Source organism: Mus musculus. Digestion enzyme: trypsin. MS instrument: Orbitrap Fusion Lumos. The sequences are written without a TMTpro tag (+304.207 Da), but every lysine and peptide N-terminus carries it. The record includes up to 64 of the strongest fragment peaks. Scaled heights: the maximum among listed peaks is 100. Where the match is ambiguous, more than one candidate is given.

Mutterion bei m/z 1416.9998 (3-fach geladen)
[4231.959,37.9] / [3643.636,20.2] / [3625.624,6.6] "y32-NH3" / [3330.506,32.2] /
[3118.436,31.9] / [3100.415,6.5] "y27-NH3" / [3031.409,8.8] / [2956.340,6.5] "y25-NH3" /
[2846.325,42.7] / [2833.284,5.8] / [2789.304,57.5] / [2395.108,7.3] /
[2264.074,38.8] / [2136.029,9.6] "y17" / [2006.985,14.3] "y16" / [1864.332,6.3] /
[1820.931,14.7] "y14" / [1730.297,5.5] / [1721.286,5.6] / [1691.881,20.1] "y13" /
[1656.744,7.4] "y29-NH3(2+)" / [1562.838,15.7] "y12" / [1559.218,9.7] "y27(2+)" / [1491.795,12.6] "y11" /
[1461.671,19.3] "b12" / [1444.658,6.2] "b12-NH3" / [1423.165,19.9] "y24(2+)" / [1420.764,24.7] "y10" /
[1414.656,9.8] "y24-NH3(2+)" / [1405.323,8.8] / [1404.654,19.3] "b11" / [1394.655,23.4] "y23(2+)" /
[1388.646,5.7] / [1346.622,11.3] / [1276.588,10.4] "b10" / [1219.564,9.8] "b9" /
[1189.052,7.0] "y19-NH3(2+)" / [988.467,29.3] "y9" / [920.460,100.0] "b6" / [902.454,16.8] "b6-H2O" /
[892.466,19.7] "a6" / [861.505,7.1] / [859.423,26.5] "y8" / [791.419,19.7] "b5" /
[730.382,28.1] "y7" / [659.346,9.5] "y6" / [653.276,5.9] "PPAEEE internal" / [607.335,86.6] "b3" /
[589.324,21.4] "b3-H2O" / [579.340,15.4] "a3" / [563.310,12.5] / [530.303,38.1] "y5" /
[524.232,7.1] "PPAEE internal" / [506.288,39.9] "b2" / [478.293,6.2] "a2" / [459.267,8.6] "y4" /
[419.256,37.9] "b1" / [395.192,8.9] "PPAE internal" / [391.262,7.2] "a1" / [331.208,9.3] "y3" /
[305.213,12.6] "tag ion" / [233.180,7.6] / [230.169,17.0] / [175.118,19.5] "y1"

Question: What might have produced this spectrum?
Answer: NSTPSEPDSGQGPPAEEEEGEEEAAKEEAEAQGVR
ID confidence: almost certain, 99%

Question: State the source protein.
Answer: Hepatoma-derived growth factor (Hdgf, P51859), residues 198 to 232.

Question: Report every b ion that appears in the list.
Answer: b1, b2, b3, b5, b6, b9, b10, b11 and b12.

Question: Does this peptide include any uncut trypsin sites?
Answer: 1, after K26.